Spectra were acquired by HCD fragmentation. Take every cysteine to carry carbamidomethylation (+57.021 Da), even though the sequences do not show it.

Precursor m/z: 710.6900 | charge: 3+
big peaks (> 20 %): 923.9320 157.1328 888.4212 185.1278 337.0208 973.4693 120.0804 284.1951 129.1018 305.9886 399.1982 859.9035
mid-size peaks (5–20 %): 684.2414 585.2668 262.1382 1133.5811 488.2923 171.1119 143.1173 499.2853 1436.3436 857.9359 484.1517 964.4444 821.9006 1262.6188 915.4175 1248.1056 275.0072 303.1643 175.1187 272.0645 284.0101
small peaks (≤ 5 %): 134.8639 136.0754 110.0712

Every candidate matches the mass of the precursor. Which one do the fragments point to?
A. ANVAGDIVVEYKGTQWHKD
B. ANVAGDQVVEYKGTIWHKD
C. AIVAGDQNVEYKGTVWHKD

C; AIVAGDQNVEYKGTVWHKD.

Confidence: very strong
Identified fragments:
H immonium: 110.0712
Y immonium: 136.0754
int. VA-CO: 143.1173
a(2): 157.1328
int. VA: 171.1119
b(2): 185.1278
y(2): 262.1382
b(3): 284.1951
y(3): 399.1982
y(4): 585.2668
b(16)-NH3 2+: 857.9359
y(14) 2+: 859.9035
y(15) 2+: 888.4212
y(16)-NH3 2+: 915.4175
y(16) 2+: 923.9320
y(17) 2+: 973.4693
y(9): 1133.5811
y(10): 1262.6188